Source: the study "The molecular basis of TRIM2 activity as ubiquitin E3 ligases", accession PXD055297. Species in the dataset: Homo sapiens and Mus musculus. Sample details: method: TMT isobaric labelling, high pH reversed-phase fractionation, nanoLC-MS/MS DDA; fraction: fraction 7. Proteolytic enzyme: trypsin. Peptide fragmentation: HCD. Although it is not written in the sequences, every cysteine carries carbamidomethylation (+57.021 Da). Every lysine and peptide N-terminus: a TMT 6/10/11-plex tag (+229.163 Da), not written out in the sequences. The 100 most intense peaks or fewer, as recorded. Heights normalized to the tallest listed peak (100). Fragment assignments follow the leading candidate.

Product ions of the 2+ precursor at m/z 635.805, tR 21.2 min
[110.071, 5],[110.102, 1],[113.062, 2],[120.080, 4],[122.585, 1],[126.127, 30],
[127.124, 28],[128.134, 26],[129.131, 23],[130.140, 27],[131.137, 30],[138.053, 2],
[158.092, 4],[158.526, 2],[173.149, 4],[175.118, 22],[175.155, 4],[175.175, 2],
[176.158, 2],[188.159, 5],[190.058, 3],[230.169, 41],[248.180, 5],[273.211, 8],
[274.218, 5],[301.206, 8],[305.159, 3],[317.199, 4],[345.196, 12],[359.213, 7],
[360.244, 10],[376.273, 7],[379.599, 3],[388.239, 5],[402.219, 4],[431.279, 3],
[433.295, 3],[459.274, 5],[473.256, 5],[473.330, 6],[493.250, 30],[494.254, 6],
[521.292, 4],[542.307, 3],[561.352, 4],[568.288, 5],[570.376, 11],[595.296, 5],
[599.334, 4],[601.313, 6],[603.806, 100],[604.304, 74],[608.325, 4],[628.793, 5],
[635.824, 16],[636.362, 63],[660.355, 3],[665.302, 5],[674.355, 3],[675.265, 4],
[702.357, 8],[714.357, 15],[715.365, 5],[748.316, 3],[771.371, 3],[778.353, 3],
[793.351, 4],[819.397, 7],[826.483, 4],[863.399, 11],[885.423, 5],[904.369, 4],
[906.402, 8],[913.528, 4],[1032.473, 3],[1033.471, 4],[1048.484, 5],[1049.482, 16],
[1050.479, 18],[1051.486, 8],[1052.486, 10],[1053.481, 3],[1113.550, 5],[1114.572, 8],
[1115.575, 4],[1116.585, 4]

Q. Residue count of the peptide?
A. 10 residues long.

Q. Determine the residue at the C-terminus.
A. Arginine, symbol R.

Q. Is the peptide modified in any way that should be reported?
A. Yes. Modification list: oxidation on M4.

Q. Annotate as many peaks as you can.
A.
120.080,immonium F
126.127,tag reporter
127.124,tag reporter
128.134,tag reporter
129.131,tag reporter
130.140,tag reporter
131.137,tag reporter
158.092,y1-NH3
175.118,y1
230.169,intact tag
273.211,a1
301.206,b1
305.159,y2-NH3
360.244,a2
388.239,b2
431.279,a3
459.274,b3
493.250,y4
494.254,y4+i
599.334,b5-CH4SO
603.806,prec-CH4SO^2
604.304,prec-CH4SO^2+i
665.302,y6
714.357,b6-CH4SO
715.365,b6-CH4SO+i
778.353,b6
885.423,b8-CH4SO
906.402,y9-CH4SO

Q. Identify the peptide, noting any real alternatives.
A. ASAM[+15.9949]GDGNFR
Confidence: very strong, 99%

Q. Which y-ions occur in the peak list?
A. y1, y4 and y6.

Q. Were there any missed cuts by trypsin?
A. No missed sites.